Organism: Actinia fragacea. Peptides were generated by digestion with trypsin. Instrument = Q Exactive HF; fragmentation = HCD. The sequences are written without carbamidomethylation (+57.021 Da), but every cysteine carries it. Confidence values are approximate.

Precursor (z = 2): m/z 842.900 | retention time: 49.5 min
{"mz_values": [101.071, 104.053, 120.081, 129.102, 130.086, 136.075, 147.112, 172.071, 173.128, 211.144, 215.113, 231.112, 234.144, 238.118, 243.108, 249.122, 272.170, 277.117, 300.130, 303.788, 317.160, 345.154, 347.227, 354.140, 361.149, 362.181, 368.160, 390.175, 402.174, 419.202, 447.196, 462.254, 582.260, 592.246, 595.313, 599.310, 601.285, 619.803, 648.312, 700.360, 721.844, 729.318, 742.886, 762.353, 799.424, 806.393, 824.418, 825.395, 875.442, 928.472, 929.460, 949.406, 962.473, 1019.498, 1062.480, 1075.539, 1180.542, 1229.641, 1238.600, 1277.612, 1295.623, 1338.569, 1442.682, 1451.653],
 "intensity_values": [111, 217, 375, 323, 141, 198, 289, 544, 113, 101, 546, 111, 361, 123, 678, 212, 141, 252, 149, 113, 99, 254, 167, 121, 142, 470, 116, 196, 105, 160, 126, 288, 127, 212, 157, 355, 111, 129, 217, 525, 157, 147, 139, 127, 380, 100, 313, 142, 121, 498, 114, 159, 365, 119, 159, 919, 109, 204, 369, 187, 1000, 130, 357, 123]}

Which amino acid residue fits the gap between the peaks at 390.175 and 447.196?
The spacing of 57.021 matches glycine (G), whose residue mass is 57.021.

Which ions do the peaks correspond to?
120.081  Imm-F
129.102  y1-H2O
130.086  y1-NH3
136.075  Imm-Y
147.112  y1
172.071  b3
215.113  a4
234.144  y2
243.108  b4
249.122  internal FE-CO
277.117  internal FE
347.227  y3
354.140  internal THD
362.181  a5
368.160  internal FGY
390.175  b5
419.202  a6
447.196  b6
462.254  y4
592.246  b7-H2O
599.310  y5
619.803  y10++
648.312  y11++
700.360  y6
721.844  y12++
799.424  y7
928.472  y8
1075.539  y9
1238.600  y10
1277.612  y11-H2O
1295.623  y11
1338.569  b13
1442.682  y12
1451.653  b14

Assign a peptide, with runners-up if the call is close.
GGGAFGYFEVTHDISK
Conf.: high